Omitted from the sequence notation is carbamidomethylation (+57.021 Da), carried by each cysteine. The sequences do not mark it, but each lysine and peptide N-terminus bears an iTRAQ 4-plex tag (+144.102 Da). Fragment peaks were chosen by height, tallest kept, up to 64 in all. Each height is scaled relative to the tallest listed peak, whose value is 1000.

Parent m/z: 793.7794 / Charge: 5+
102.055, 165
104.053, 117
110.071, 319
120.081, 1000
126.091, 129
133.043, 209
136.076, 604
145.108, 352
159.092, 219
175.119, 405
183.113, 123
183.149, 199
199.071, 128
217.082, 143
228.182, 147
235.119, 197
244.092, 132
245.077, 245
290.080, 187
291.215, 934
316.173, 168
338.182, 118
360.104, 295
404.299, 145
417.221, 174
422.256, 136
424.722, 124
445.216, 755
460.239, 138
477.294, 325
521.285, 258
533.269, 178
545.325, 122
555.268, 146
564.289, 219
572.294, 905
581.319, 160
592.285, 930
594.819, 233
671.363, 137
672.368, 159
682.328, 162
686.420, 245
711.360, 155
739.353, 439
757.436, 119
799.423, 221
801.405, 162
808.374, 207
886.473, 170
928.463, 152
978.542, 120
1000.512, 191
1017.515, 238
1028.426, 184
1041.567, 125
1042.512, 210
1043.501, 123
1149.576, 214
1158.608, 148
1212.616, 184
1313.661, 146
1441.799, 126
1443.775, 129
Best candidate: GNEFFCEVDEDYIQDKFNLTGLNEQVPHYR
Certainty: 99%
Modifications: only the fixed ones; Formula: C171[13C]6H258N44[15N]2O56S; Calculated mass: 3963.8618 Da; Error: -0.3 ppm; Share of listed intensity explained: 60%; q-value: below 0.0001; Residues the ladder does not order: G1-N2, C6-E7, V8-Y12, I13-L19, G21-L22, P27-H28
Explained peaks: 102.055 (E immonium); 110.071 (H immonium); 120.081 (F immonium); 133.043 (C(cam) immonium); 136.076 (Y immonium); 145.108 (tag ion); 175.119 (y1); 217.082 (internal-DE-CO); 235.119 (internal-PH); 244.092 (internal-NE); 245.077 (internal-DE); 290.080 (internal-CE); 316.173 (b2); 338.182 (y2); 360.104 (internal-DED); 417.221 (a3); 445.216 (b3); 555.268 (y4-NH3); 564.289 (a4); 572.294 (y4); 592.285 (b4); 671.363 (y5); 711.360 (a5); 739.353 (b5); 799.423 (y6); 928.463 (y7); 1028.426 (b7); 1042.512 (y8); 1158.608 (y18++); 1212.616 (y10); 1313.661 (y11)

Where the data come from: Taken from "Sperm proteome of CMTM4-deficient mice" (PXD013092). Species: Mus musculus. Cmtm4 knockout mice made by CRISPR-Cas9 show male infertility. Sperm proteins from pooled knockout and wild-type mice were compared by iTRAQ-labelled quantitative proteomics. enzyme=trypsin. Acquisition was done on Q Exactive.